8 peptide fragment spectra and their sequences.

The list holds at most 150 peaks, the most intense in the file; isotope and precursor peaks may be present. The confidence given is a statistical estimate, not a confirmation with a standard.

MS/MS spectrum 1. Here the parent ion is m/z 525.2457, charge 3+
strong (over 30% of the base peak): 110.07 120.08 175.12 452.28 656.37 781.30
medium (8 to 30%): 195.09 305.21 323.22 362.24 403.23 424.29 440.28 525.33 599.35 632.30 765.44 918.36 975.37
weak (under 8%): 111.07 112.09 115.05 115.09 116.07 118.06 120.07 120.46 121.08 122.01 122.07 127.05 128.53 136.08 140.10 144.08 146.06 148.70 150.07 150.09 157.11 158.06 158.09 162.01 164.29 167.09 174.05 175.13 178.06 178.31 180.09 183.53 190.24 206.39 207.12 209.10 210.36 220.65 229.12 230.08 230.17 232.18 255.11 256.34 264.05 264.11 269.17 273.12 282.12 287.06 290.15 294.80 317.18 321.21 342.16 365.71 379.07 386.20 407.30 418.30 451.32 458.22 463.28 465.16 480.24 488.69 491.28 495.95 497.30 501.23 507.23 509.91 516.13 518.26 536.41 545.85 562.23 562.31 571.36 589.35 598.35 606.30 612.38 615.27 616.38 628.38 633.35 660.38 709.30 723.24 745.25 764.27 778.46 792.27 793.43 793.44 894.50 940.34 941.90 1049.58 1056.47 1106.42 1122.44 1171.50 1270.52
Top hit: [+304.2071]-FFGHC[+45.9877]NDLDR [high]
Ions assigned:
- immonium H, 110.07
- immonium H isotope, 111.07
- immonium R-NH3, 112.09
- immonium F, 120.08
- immonium F isotope, 121.08
- y1-H2O, 157.11
- y1-NH3, 158.09
- int. GH-CO, 167.09
- y1, 175.12
- int. GH, 195.09
- int. DL, 229.12
- int. ND, 230.08
- int. C[+45.9877]N, 264.05
- y2-NH3, 273.12
- int. HC[+45.9877], 287.06
- y2, 290.15
- cleaved tag, 305.21
- int. FGH, 342.16
- int. C[+45.9877]ND, 379.07
- y3-NH3, 386.20
- y3, 403.23
- a1, 424.29
- b1, 452.28
- y4-NH3, 501.23
- int. HC[+45.9877]ND, 516.13
- y4, 518.26
- a2, 571.36
- b2, 599.35
- y5-NH3, 615.27
- a3, 628.38
- y5, 632.30
- b3, 656.37
- y6-NH3, 764.27
- a4, 765.44
- y6, 781.30
- b4, 793.43
- y7, 918.36
- y8, 975.37
- b6, 1056.47
- y9, 1122.44
- b7, 1171.50

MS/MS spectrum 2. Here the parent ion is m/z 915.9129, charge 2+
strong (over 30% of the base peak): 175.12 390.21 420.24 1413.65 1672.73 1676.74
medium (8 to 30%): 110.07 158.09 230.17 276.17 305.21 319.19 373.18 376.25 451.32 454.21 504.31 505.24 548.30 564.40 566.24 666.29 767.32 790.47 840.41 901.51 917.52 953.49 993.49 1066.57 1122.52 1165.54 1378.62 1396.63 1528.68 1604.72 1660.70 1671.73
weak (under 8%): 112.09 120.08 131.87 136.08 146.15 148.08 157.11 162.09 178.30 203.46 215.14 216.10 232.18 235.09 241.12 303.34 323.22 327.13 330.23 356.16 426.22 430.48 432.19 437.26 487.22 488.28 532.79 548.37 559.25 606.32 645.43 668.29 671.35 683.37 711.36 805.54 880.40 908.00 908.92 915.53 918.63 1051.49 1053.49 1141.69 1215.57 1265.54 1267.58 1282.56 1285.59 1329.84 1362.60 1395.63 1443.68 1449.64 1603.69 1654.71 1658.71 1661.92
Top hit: [+304.2071]-C[+45.9877]PDNTLGVDC[+45.9877]IER [high]
Ions assigned:
- immonium R-NH3, 112.09
- y1-H2O, 157.11
- y1-NH3, 158.09
- y1, 175.12
- cleaved tag, 305.21
- a1, 426.22
- b1, 454.21
- y4, 566.24
- b3, 666.29
- b7, 1051.49
- y10, 1165.54

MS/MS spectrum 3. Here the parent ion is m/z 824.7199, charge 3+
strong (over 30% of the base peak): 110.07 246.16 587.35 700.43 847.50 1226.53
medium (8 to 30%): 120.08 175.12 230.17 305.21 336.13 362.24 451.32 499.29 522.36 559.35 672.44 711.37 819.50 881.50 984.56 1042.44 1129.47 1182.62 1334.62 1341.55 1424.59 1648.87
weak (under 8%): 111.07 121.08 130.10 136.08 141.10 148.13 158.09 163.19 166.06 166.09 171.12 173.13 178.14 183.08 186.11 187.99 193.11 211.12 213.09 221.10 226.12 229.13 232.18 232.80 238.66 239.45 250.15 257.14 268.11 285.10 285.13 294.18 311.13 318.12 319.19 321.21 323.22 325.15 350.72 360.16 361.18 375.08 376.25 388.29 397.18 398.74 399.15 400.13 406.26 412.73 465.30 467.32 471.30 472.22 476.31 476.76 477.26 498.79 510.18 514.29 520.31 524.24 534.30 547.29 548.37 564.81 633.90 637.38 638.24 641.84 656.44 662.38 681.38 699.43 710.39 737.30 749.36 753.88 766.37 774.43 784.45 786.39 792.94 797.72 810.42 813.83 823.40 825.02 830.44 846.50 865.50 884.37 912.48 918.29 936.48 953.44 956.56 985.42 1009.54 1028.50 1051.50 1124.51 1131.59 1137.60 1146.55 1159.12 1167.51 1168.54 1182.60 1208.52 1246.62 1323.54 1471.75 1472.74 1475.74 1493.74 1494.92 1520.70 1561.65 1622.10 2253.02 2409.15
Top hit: [+304.2071]-GPQLFHM[+15.9949]DPSGTFVQC[+45.9877]DAR [high]
Ions assigned:
- immonium H, 110.07
- immonium H isotope, 111.07
- immonium F, 120.08
- immonium F isotope, 121.08
- y1-NH3, 158.09
- y1, 175.12
- int. DP, 213.09
- int. PQ, 226.12
- y2-NH3, 229.13
- y2, 246.16
- int. FH-CO, 257.14
- int. HM[+15.9949], 285.10
- int. FH, 285.13
- cleaved tag, 305.21
- y6-H2O^2+, 360.16
- y3, 361.18
- b1, 362.24
- int. HM[+15.9949]D, 400.13
- y4, 510.18
- a3, 559.35
- b3, 587.35
- y5, 638.24
- a4, 672.44
- b4, 700.43
- y6, 737.30
- a5, 819.50
- b5, 847.50
- y7, 884.37
- a6, 956.56
- b6, 984.56
- y8, 985.42
- y9, 1042.44
- y10, 1129.47
- b7, 1131.59
- b8-CH4SO, 1182.62
- y11-H2O, 1208.52
- y11, 1226.53
- b8, 1246.62
- y12-H2O, 1323.54
- y12, 1341.55
- y13-CH4SO, 1424.59
- y14-CH4SO, 1561.65

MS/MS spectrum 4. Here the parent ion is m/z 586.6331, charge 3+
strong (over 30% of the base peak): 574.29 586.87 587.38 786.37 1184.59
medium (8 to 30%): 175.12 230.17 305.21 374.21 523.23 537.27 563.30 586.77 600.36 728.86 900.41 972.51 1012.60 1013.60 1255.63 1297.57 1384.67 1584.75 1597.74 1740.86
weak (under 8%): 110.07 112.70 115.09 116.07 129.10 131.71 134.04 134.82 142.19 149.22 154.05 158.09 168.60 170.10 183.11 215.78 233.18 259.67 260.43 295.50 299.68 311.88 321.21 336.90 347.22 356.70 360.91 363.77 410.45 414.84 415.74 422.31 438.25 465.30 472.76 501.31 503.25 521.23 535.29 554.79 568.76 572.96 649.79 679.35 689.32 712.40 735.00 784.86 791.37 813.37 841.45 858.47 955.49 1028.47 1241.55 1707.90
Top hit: [+304.2071]-RGPGGENPDAEAQR [very high]
Mods: a TMTpro tag on the N-terminus | Theoretical neutral mass: 1756.8777 Da | Intensity explained: 38% | Bond coverage: 9 of 13 | Order not fixed by the main ion series: P3-E6, A12-Q13
Ions assigned:
- y1-NH3, 158.09
- y1, 175.12
- b2^2+, 259.67
- b3-NH3^2+, 299.68
- cleaved tag, 305.21
- b5-NH3^2+, 356.70
- y3, 374.21
- b2-NH3, 501.31
- y4, 503.25
- b8^2+, 535.29
- y5, 574.29
- y6, 689.32
- b5-NH3, 712.40
- y7, 786.37
- b6-NH3, 841.45
- b6, 858.47
- y8, 900.41
- b7-NH3, 955.49
- b7, 972.51
- b9, 1184.59
- b10, 1255.63
- y13, 1297.57
- b11, 1384.67

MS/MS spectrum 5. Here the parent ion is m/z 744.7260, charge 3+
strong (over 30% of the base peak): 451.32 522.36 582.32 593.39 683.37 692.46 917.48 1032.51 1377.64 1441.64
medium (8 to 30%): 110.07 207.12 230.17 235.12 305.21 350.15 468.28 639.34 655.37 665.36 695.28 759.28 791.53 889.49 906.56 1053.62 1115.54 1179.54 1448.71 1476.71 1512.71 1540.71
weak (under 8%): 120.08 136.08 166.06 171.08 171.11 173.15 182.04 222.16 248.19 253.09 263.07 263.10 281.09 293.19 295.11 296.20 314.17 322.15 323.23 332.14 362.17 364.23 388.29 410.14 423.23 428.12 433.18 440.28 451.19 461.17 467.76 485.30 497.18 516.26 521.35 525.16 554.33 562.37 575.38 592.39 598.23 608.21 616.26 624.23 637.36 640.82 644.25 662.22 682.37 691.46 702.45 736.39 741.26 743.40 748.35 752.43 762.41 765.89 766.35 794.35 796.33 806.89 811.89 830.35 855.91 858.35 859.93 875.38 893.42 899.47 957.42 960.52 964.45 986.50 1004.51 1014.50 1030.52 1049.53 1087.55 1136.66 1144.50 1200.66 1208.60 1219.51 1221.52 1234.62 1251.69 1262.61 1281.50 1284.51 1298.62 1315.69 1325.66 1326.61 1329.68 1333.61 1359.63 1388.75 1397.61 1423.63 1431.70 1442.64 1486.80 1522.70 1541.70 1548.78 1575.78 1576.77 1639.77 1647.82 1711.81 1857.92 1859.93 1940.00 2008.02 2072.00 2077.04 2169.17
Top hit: [+304.2071]-YNTPHDM[+15.9949]FDVVAAK[+304.2071] [very high]
Mods: a TMTpro tag on the N-terminus, oxidation on M7 and a TMTpro tag on K14 | Theoretical neutral mass: 2231.1542 Da | Intensity explained: 82% | Bond coverage: 12 of 13 | Order not fixed by the main ion series: P4-H5
Ions assigned:
- immonium H, 110.07
- immonium F, 120.08
- immonium Y, 136.08
- int. VA, 171.11
- int. PH-CO, 207.12
- int. PH, 235.12
- int. HD, 253.09
- int. DM[+15.9949], 263.07
- int. FD, 263.10
- int. M[+15.9949]F, 295.11
- cleaved tag, 305.21
- int. DVV, 314.17
- int. PHD, 350.15
- int. FDV, 362.17
- int. DM[+15.9949]F, 410.14
- a1, 440.28
- int. TPHD, 451.19
- y1, 451.32
- b1, 468.28
- int. PHDM[+15.9949], 497.18
- y2, 522.36
- int. DM[+15.9949]FD, 525.16
- a2, 554.33
- y3-H2O, 575.38
- b2, 582.32
- y3, 593.39
- int. PHDM[+15.9949]F, 644.25
- a3, 655.37
- b3-H2O, 665.36
- b3, 683.37
- y4, 692.46
- int. PHDM[+15.9949]FD, 759.28
- b4-H2O, 762.41
- y5, 791.53
- b12^2+, 855.91
- a5, 889.49
- b5-H2O, 899.47
- y6, 906.56
- b5, 917.48
- a6, 1004.51
- b6-H2O, 1014.50
- b6, 1032.51
- y7, 1053.62
- b7-CH4SO, 1115.54
- y8-CH4SO, 1136.66
- b7, 1179.54
- y8, 1200.66
- y9-CH4SO, 1251.69
- b8-CH4SO, 1262.61
- a8, 1298.62
- y9, 1315.69
- b8, 1326.61
- b9-CH4SO, 1377.64
- y10-CH4SO, 1388.75
- b9-H2O, 1423.63
- b9, 1441.64
- b9 isotope, 1442.64
- b10-CH4SO, 1476.71
- a10, 1512.71
- b10-H2O, 1522.70
- b10, 1540.71
- b10 isotope, 1541.70
- b11-CH4SO, 1575.78
- b11-CH4SO isotope, 1576.77
- b11, 1639.77

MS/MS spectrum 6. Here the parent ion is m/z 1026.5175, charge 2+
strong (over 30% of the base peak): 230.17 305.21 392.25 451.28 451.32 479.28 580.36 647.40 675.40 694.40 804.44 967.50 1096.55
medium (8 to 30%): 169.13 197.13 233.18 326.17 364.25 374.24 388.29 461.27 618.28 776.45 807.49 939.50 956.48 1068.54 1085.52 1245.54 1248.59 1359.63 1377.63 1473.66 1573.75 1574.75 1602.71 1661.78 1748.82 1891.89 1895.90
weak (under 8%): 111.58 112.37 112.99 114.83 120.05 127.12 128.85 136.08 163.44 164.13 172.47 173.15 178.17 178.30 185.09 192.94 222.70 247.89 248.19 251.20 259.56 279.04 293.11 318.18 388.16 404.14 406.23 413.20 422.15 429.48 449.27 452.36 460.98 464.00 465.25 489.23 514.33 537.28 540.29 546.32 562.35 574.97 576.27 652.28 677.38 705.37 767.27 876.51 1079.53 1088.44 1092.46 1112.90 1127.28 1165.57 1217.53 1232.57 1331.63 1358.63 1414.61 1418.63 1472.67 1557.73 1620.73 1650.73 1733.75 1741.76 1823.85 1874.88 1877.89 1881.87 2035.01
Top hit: [+304.2071]-SSPVEYEC[+45.9877]INEK[+304.2071] [high]
Ions assigned:
- immonium Y, 136.08
- int. PV-CO, 169.13
- int. SP, 185.09
- int. PV, 197.13
- int. EC[+45.9877], 279.04
- int. EY, 293.11
- cleaved tag, 305.21
- int. PVE, 326.17
- a1, 364.25
- b1, 392.25
- int. EYE-H2O, 404.14
- int. SPVE, 413.20
- int. EYE, 422.15
- a2, 451.28
- y1, 451.32
- b2-H2O, 461.27
- b2, 479.28
- int. PVEY, 489.23
- y2-H2O, 562.35
- y2, 580.36
- int. PVEYE, 618.28
- a4, 647.40
- b4, 675.40
- y3-NH3, 677.38
- y3, 694.40
- int. PVEYEC[+45.9877], 767.27
- a5, 776.45
- b5, 804.44
- y4, 807.49
- a6, 939.50
- y5, 956.48
- b6, 967.50
- y6, 1085.52
- b7, 1096.55
- b8, 1245.54
- y7, 1248.59
- b9, 1358.63
- y8-H2O, 1359.63
- y8, 1377.63
- b10, 1472.67
- y10, 1573.75

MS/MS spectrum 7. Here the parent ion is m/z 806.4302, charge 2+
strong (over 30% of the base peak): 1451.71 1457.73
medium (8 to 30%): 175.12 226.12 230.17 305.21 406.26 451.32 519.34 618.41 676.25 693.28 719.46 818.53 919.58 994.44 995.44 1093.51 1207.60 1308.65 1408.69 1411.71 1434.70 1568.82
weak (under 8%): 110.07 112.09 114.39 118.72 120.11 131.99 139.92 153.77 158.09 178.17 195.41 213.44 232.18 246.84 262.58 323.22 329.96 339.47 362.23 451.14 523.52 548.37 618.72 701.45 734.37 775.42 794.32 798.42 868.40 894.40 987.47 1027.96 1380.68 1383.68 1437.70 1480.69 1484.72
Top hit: [+304.2071]-TLVTVTPQGSC[+45.9877]R [high]
Ions assigned:
- immonium R-NH3, 112.09
- y1-NH3, 158.09
- y1, 175.12
- cleaved tag, 305.21
- b1, 406.26
- y4-NH3, 451.14
- b2, 519.34
- b3, 618.41
- y6-NH3, 676.25
- y6, 693.28
- b4-H2O, 701.45
- b4, 719.46
- y7, 794.32
- b5, 818.53
- b6, 919.58
- y9, 994.44
- y10, 1093.51

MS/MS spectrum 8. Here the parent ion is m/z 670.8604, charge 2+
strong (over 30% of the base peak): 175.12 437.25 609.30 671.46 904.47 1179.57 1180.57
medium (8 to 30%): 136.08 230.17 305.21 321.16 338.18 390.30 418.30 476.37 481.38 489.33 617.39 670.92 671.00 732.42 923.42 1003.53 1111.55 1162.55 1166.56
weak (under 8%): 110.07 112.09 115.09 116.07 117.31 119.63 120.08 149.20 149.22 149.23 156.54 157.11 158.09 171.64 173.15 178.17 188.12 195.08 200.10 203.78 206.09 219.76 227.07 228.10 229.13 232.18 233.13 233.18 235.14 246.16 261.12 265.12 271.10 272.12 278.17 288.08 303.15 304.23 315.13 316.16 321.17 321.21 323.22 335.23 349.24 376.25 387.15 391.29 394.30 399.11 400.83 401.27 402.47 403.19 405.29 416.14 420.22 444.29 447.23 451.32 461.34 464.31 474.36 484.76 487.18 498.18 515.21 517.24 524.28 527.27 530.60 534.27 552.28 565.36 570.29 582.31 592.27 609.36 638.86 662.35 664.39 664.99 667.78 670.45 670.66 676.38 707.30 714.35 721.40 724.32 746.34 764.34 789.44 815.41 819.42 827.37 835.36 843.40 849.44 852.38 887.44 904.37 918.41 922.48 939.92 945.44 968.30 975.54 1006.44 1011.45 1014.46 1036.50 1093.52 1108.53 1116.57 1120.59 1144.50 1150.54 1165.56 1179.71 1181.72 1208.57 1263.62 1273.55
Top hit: [+304.2071]-LAQDGDVYR [very high]
Mods: a TMTpro tag on the N-terminus | Theoretical neutral mass: 1339.7057 Da | Intensity explained: 49% | Bond coverage: 8 of 8 | Order not fixed by the main ion series: none
Ions assigned:
- immonium R-NH3, 112.09
- immonium Y, 136.08
- y1-H2O, 157.11
- y1-NH3, 158.09
- y1, 175.12
- int. AQ, 200.10
- int. GDV, 272.12
- int. DGD, 288.08
- cleaved tag, 305.21
- int. AQD, 315.13
- y2-NH3, 321.16
- y2, 338.18
- int. DGDV, 387.15
- a1, 390.30
- int. QDGD, 416.14
- b1, 418.30
- y3-NH3, 420.22
- y3, 437.25
- a2, 461.34
- b2, 489.33
- y4-H2O, 534.27
- y4, 552.28
- y5-NH3, 592.27
- y5, 609.30
- b3, 617.39
- precursor-NH3^2+, 662.35
- y6-NH3, 707.30
- y6, 724.32
- b4, 732.42
- b5, 789.44
- y7-NH3, 835.36
- y7, 852.38
- b6-NH3, 887.44
- b6, 904.47
- y8, 923.42
- a7, 975.54
- b7, 1003.53

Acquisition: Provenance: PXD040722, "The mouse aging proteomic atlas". Species of origin: Mus musculus. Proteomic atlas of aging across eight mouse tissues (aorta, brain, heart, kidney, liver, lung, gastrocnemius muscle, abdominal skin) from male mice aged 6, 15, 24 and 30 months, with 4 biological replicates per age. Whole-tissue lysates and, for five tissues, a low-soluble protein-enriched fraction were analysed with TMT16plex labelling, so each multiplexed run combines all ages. Proteolysis: trypsin. The mass spectrometer was Orbitrap Fusion Lumos.